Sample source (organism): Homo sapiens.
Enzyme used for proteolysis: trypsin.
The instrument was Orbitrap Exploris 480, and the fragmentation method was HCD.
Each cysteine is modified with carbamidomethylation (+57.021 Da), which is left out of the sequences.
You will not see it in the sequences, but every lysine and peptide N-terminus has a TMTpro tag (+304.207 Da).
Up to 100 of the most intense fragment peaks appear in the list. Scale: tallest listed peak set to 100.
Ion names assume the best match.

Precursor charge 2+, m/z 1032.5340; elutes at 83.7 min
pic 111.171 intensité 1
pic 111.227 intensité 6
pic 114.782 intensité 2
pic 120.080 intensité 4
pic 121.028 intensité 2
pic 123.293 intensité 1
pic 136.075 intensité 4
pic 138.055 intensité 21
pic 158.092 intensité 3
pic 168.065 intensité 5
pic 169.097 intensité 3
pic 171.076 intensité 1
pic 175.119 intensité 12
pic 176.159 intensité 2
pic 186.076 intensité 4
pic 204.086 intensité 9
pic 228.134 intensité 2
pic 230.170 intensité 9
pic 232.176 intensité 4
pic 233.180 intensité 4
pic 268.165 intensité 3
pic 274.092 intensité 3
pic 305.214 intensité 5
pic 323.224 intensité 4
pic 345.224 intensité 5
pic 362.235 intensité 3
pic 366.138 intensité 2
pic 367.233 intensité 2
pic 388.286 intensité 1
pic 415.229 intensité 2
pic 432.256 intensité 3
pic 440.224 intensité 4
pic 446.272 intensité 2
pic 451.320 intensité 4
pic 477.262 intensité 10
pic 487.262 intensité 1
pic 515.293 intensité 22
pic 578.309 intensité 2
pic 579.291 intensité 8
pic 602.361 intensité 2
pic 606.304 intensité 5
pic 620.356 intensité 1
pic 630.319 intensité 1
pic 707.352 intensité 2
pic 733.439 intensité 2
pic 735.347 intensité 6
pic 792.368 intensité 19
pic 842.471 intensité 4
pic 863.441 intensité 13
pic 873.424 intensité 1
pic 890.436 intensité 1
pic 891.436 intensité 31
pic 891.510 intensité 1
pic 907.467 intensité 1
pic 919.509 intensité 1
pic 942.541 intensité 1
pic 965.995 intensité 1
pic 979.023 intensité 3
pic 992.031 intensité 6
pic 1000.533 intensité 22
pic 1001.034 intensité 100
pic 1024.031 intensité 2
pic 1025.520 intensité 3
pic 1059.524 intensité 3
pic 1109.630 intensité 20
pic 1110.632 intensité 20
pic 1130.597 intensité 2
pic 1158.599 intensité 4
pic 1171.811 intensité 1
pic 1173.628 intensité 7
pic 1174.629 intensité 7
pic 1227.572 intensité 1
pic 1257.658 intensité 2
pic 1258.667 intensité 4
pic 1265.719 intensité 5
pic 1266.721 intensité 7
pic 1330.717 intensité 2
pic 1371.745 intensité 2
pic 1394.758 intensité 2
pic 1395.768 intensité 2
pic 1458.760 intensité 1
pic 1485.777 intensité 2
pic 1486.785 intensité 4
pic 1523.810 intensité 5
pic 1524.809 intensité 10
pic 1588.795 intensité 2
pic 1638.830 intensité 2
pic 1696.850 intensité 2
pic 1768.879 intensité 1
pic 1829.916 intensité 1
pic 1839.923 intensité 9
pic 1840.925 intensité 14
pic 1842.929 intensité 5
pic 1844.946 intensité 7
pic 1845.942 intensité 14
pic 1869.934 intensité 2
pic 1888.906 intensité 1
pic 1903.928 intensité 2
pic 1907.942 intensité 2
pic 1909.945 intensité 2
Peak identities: 175.119 = y1, 345.224 = y3, 432.256 = y4, 579.291 = y5, 1173.628 = y11, 1458.760 = y14, 362.235 = b1, 477.262 = b2, 606.304 = b3, 735.347 = b4, 792.368 = b5, 891.436 = b6, 1059.524 = b8, 1158.599 = b9, 1257.658 = b10, 1485.777 = b12, 158.092 = y1-NH3, 415.229 = y4-NH3, 515.293 = y5-CH4SO, 630.319 = y6-CH4SO, 842.471 = y8-CH4SO, 1109.630 = y11-CH4SO, 1265.719 = y13-CH4SO, 1394.758 = y14-CH4SO, 1523.810 = y15-CH4SO, 1638.830 = y16-CH4SO, 873.424 = b6-H2O, 578.309 = a3, 707.352 = a4, 863.441 = a6, 1130.597 = a9, 1000.533 = parent-CH4SO++, 268.165 = internal-VPA, 367.233 = internal-VPAV, 305.214 = whole tag, 1110.632 = y11-CH4SO 13C, 1174.629 = y11 13C, 1266.721 = y13-CH4SO 13C, 1395.768 = y14-CH4SO 13C, 1524.809 = y15-CH4SO 13C
Peptide: GDEEGVPAVVIDM(+15.99)SGLR
Match confidence: 99%
Mods: oxidation on M13
Monoisotopic mass: 2063.0530 Da
Error: +0.2 ppm
Backbone bonds with an ion: 13 of 16
Taxon: Homo sapiens
Observed mass: 2063.053 Da
Order not shown by the fragments: P7-A8, I11-D12, G15-L16